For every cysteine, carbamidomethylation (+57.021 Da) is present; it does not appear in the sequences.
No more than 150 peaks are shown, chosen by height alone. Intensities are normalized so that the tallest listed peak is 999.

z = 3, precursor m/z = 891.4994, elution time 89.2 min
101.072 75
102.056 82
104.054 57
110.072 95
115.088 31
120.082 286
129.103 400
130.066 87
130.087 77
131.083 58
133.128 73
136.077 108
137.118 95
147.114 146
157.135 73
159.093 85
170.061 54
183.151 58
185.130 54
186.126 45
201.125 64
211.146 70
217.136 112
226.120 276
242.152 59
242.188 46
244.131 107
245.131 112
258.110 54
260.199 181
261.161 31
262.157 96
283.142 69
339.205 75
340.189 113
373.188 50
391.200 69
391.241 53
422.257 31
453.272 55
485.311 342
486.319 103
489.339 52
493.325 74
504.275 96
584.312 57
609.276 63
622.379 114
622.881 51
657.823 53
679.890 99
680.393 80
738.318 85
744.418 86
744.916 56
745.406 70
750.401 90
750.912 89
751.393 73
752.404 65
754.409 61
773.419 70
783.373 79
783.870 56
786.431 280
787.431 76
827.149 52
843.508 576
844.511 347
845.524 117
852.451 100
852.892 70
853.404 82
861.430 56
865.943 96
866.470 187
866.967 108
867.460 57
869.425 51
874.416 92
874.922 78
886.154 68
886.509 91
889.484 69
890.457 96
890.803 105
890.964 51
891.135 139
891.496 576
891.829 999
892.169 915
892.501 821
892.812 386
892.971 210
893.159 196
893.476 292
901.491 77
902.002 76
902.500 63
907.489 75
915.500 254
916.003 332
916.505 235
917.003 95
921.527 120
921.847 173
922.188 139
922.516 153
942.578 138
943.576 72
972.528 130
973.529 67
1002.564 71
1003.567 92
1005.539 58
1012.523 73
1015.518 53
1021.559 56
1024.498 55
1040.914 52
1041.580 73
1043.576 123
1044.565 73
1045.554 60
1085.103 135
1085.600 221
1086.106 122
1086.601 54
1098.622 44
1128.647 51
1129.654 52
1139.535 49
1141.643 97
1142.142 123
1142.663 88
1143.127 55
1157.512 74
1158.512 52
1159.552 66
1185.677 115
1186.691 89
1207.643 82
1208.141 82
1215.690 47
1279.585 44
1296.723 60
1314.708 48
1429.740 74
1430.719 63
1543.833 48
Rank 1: DKFLKEQIKLDEGWVPLEIMIK
Certainty: very high
Elemental formula: C125H202N28O34S; Intensity explained: 51%; From protein: Lupus La protein (SSB, P05455); Position in protein: 33-54; Species: Homo sapiens; Precursor neutral mass: 2671.476 Da; Order not shown by the fragments: D1-K2, L4-Q7, K9-L10, P16-E18
Fragment ions:
  891.829 prec+++ isotope
  892.169 prec+++ 2nd isotope
  892.501 prec+++ 3rd isotope
  891.496 prec+++
  843.508 y7+
  129.103 y1-H2O+
  844.511 y7+ isotope
  916.003 b15++ isotope
  120.082 Imm-F
  226.120 b2-H2O+
  915.500 b15++
  916.505 b15++ 2nd isotope
  1085.600 b18++ isotope
  260.199 y2+
  147.114 y1+
  942.578 y8+
  1085.103 b18++
  1142.142 b19++ isotope
  1086.106 b18++ 2nd isotope
  1185.677 y10+
  622.379 b10++
  340.189 internal PLE
  244.131 b2+
  679.890 b11++
  1141.643 b19++
  917.003 b15++ 3rd isotope
  744.418 b12++
  159.093 Imm-W
  102.056 Imm-E
  680.393 b11++ isotope
  130.087 y1-NH3+
  101.072 Imm-Q
  1429.740 y12+
  943.576 y8+ isotope
  1002.564 b8+
  889.484 b7+
  391.200 b3+
  1296.723 y11-H2O+
  584.312 internal PLEIM
  104.054 Imm-M
  744.916 b12++ isotope
  453.272 internal PLEI
  1086.601 b18++ 3rd isotope
  391.241 y3+
  1129.654 y9+ isotope
  622.881 b10++ isotope
  1128.647 y9+
  373.188 b3-H2O+
  1314.708 y11+
  242.188 y2-H2O+
  422.257 y7++

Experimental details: The origin of the sample is Homo sapiens. Sample conditions: extract: whole proteome; method: triplex SILAC (light/medium/heavy), basic reversed-phase fractionation, Q Exactive; silac mix: light DMSO, medium lenalidomide 1 uM, heavy lenalidomide 10 uM; fraction: 23. Cleavage enzyme: trypsin. Fragment ions were generated by HCD.